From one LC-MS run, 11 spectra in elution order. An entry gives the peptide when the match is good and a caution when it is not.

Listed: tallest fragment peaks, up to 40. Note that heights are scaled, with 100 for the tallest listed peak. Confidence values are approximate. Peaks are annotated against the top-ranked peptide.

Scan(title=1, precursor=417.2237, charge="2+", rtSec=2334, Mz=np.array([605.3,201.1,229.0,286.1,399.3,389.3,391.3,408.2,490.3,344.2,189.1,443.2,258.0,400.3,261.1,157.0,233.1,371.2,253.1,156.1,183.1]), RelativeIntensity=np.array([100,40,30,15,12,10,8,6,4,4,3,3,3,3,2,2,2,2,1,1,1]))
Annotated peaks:
| m/z | ion |
|---|---|
| 391.3 | y3 |
| 490.3 | y4 |
| 605.3 | y5 |
| 229.0 | b2 |
| 344.2 | b3 |
| 443.2 | b4 |
| 201.1 | a2 |
| 408.2 | precursor-H2O^2 |
Best candidate: DIDVPFK
Match probability: 95%
Other contenders: nothing close

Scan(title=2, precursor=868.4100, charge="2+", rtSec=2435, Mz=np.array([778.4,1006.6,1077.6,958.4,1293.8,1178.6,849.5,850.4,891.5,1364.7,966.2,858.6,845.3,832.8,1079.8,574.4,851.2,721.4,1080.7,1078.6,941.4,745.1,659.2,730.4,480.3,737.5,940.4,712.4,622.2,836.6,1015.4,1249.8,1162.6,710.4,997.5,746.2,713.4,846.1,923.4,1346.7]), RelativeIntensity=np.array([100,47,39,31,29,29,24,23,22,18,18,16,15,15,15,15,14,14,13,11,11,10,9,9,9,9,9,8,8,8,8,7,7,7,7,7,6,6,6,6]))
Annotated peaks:
| m/z | ion |
|---|---|
| 574.4 | y5 |
| 721.4 | y6 |
| 778.4 | y7 |
| 891.5 | y8 |
| 1006.6 | y9 |
| 1077.6 | y10 |
| 1178.6 | y11 |
| 1293.8 | y12 |
| 1364.7 | y13 |
| 659.2 | b7 |
| 730.4 | b8 |
| 845.3 | b9 |
| 958.4 | b10 |
| 1015.4 | b11 |
| 1162.6 | b12 |
| 1346.7 | y13-H2O |
| 712.4 | b8-H2O |
| 940.4 | b10-H2O |
| 941.4 | b10-NH3 |
| 997.5 | b11-H2O |
| 1078.6 | y10 iso1 |
Best candidate: ADNAADTADIGFDAQLK
Match probability: 99%
Other contenders: nothing close

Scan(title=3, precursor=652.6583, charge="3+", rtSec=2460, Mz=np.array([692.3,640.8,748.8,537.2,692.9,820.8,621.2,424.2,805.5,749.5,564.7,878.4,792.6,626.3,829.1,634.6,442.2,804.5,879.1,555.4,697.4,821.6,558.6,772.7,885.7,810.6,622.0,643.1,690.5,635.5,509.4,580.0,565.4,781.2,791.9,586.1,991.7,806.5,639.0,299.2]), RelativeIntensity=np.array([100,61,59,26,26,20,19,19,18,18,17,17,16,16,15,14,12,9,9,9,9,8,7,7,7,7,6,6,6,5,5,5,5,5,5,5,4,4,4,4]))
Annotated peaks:
| m/z | ion |
|---|---|
| 690.5 | y6 |
| 991.7 | y9 |
| 564.7 | y10^2 |
| 621.2 | y11^2 |
| 692.3 | y13^2 |
| 748.8 | y14^2 |
| 792.6 | y15^2 |
| 820.8 | y16^2 |
| 878.4 | y17^2 |
| 586.1 | y17^3 |
| 442.2 | b5-H2O |
| 626.3 | b7-H2O |
| 697.4 | b8-H2O |
| 805.5 | y7 or b16^2 |
Best candidate: EADGSIAALHSVN(+0.98)DLDVTK
Match probability: 90%
Other contenders: nothing close

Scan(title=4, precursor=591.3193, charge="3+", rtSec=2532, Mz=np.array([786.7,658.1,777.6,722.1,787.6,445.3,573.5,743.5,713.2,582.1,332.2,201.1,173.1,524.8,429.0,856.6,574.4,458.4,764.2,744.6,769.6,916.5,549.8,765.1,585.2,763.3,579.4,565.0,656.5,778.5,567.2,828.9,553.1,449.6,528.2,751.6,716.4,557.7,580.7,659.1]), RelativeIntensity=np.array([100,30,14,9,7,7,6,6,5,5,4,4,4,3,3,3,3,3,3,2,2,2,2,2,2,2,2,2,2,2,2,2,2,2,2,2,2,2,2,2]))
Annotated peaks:
| m/z | ion |
|---|---|
| 743.5 | y6 |
| 856.6 | y7 |
| 429.0 | y7^2 |
| 658.1 | y11^2 |
| 722.1 | y12^2 |
| 786.7 | y13^2 |
| 524.8 | y13^3 |
| 201.1 | b2 |
| 458.4 | b4 |
| 916.5 | b8 |
| 777.6 | y13-H2O^2 |
| 549.8 | b10-H2O^2 |
| 173.1 | a2 |
| 744.6 | y6 iso1 |
Best candidate: TVEQPFTILSAPH(+57.02)FK
Match probability: 65%
Other contenders: nothing close

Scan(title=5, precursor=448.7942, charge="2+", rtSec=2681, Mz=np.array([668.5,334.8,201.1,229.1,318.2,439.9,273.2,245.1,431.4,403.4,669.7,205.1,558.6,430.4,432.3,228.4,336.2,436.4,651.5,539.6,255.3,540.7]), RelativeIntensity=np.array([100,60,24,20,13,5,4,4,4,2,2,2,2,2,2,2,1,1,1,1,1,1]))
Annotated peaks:
| m/z | ion |
|---|---|
| 668.5 | y6 |
| 334.8 | y6^2 |
| 229.1 | b2 |
| 201.1 | a2 |
| 439.9 | precursor-H2O^2 |
| 669.7 | y6 iso1 |
Best candidate: DIPVLIVK
Match probability: 40%
Other contenders: nothing close

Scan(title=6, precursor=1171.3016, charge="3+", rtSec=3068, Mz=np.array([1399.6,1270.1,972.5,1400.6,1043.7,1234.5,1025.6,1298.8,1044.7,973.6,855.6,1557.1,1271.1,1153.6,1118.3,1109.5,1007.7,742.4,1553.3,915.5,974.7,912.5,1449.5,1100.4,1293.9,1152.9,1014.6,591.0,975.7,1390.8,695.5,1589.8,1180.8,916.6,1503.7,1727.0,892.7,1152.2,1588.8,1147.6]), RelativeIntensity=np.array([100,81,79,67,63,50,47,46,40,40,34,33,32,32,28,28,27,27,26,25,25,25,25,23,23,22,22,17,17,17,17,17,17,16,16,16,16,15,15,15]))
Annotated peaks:
| m/z | ion |
|---|---|
| 915.5 | y9 |
| 972.5 | y10 |
| 1043.7 | y11 |
| 1180.8 | y12 |
| 591.0 | y12^2 |
| 1293.9 | y13 |
| 892.7 | y17^2 |
| 1399.6 | y27^2 |
| 1557.1 | y30^2 |
| 1147.6 | y33^3 |
| 1109.5 | b21^2 |
| 1234.5 | b23^2 |
| 1298.8 | b25^2 |
| 1503.7 | b29^2 |
| 1553.3 | b30^2 |
| 1588.8 | b31^2 |
| 855.6 | b17-H2O^2 |
| 916.6 | y9 iso1 |
| 973.6 | y10 iso1 |
| 1044.7 | y11 iso1 |
Best candidate: ALTITN(+0.98)VPGSTLSREADYTLLLHAGPEIAVASTK as its M+1 isotope
Match probability: 85%
Other contenders: ALTITNVPGSTLSREADYTLLLHAGPEIAVASTK as its M+2 isotope (confidence 5%)
A deamidated peptide is hard to tell from a heavier isotope of the unmodified one.

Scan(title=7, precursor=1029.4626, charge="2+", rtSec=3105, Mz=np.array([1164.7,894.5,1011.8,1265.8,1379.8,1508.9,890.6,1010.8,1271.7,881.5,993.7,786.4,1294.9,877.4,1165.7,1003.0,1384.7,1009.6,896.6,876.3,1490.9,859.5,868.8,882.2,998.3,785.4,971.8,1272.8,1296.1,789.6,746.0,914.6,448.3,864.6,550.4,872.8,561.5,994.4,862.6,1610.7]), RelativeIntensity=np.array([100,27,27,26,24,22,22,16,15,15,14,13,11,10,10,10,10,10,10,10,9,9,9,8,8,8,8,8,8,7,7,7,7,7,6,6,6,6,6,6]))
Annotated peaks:
| m/z | ion |
|---|---|
| 448.3 | y4 |
| 561.5 | y5 |
| 789.6 | y7 |
| 1164.7 | y10 |
| 1265.8 | y11 |
| 1379.8 | y12 |
| 1508.9 | y13 |
| 890.6 | y16^2 |
| 550.4 | b5 |
| 894.5 | b8 |
| 1384.7 | b12 |
| 1610.7 | b14 |
| 746.0 | y13-H2O^2 |
| 881.5 | y16-H2O^2 |
| 877.4 | b8-NH3 |
| 1165.7 | y10 iso1 |
Best candidate: DYN(+0.98)GVENTPYDDIISDVK
Match probability: 95%
Other contenders: nothing close

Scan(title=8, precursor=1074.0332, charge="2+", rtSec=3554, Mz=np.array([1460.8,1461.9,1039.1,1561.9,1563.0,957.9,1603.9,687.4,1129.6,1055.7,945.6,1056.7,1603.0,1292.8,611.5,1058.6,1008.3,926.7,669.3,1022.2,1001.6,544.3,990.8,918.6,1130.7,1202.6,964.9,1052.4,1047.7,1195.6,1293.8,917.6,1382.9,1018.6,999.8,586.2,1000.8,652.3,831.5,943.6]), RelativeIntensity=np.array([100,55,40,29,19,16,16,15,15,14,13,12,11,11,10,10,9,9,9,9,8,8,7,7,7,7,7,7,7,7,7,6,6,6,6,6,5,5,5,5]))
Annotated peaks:
| m/z | ion |
|---|---|
| 831.5 | y7 |
| 945.6 | y8 |
| 1058.6 | y9 |
| 1129.6 | y10 |
| 1292.8 | y11 |
| 1460.8 | y13 |
| 1561.9 | y14 |
| 586.2 | b6 |
| 687.4 | b7 |
| 1018.6 | b10 |
| 1202.6 | b12 |
| 669.3 | b7-H2O |
| 1130.7 | y10 iso1 |
| 1293.8 | y11 iso1 |
| 1461.9 | y13 iso1 |
| 1563.0 | y14 iso1 |
Best candidate: GANDDITPAYALNALEQ(+0.98)IEK
Match probability: 70%
Other contenders: GANDDITPAYALN(+0.98)ALEQIEK (confidence 15%)
These differ only in where the modification sits.

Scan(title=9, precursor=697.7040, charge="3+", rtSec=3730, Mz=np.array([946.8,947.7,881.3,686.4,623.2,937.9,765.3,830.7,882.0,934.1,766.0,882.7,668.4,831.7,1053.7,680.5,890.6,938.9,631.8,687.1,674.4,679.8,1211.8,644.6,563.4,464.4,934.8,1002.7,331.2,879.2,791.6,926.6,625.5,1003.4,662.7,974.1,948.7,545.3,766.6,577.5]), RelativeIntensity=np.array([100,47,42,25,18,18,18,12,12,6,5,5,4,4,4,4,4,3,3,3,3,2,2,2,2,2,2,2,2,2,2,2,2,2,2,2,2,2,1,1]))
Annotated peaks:
| m/z | ion |
|---|---|
| 1002.7 | y8 |
| 644.6 | y11^2 |
| 765.3 | y13^2 |
| 830.7 | y14^2 |
| 881.3 | y15^2 |
| 946.8 | y16^2 |
| 331.2 | b3 |
| 563.4 | b5 |
| 937.9 | y16-H2O^2 or y16-NH3^2 |
Best candidate: AQMTMIQAITDALRTE(+57.02)LK
Match probability: 25%
Other contenders: AQMTMIQAITD(+57.02)ALRTELK (confidence 10%)
These differ only in where the modification sits.

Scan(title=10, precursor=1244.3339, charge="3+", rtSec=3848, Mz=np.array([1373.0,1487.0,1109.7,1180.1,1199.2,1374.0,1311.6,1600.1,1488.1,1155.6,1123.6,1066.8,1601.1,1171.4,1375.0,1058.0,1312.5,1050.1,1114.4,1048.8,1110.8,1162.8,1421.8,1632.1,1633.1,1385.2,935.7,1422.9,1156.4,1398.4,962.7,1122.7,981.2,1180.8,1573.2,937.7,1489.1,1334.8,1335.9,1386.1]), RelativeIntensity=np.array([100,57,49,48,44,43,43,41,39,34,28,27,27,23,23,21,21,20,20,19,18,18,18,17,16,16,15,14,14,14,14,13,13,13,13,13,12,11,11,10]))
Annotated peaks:
| m/z | ion |
|---|---|
| 935.7 | y8 |
| 1048.8 | y9 |
| 1162.8 | y10 |
| 1373.0 | y12 |
| 1487.0 | y13 |
| 1600.1 | y14 |
| 1155.6 | y22^2 |
| 1199.2 | y23^2 |
| 1311.6 | y26^2 |
| 1385.2 | y27^2 |
| 962.7 | b9 |
| 1109.7 | b10 |
| 1334.8 | b13 |
| 1421.8 | b14 |
| 1632.1 | b16 |
| 981.2 | b20^2 |
| 1122.7 | b23^2 |
| 1180.1 | b24^2 |
| 1398.4 | b28^2 |
| 1110.8 | b10 iso1 |
| 1335.9 | b13 iso1 |
| 1374.0 | y12 iso1 |
| 1422.9 | b14 iso1 |
| 1488.1 | y13 iso1 |
| 1601.1 | y14 iso1 |
| 1633.1 | b16 iso1 |
Best candidate: LEELGVHAIM(+15.99)PGASPIGSGQGILNPLNLSFIIEQAK as its M+1 isotope
Match probability: 40%
Other contenders: LEELGVHAIM(+15.99)PGASPIGSGQGILN(+0.98)PLNLSFIIEQAK (confidence 20%); LEELGVHAIM(+15.99)PGASPIGSGQ(+0.98)GILNPLNLSFIIEQAK (confidence 20%)

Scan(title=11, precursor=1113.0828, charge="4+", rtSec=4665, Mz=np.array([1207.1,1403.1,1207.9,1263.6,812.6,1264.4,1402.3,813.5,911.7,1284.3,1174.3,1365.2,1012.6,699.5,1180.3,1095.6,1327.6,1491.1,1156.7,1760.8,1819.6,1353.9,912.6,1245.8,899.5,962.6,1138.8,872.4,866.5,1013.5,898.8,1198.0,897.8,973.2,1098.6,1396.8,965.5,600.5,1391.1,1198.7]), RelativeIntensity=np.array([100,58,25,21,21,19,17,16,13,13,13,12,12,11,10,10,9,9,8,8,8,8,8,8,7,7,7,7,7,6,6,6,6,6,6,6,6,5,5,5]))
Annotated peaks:
| m/z | ion |
|---|---|
| 600.5 | y5 |
| 699.5 | y6 |
| 812.6 | y7 |
| 911.7 | y8 |
| 1012.6 | y9 |
| 1098.6 | y29^3 |
| 899.5 | b8 |
| 1156.7 | b11 |
| 1207.1 | b22^2 |
| 1263.6 | b23^2 |
| 1327.6 | b24^2 |
| 1760.8 | b32-H2O^2 or b32-NH3^2 |
| 912.6 | y8 iso1 |
| 1013.5 | y9 iso1 |
Best candidate: PETIDQTNASVSQSQQDLIDQ(+0.98)LLKPEVQESLTVLVDQLPK as its M+1 isotope
Match probability: 35%
Other contenders: PETIDQTNASVSQSQQDLIDQLLKPEVQ(+0.98)ESLTVLVDQLPK as its M+1 isotope (confidence 10%)

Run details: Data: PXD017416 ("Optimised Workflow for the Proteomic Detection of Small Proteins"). Origin (species): Bacillus subtilis subsp. subtilis str. 168. Conditions of this sample: strain: 168 trp+; material: cells (intracellular proteins); extract: Lys-C digest; method: LTQ Orbitrap Elite, CID. MS/MS fragmentation: CID. MS2 resolution: low (0.5 m/z tolerance).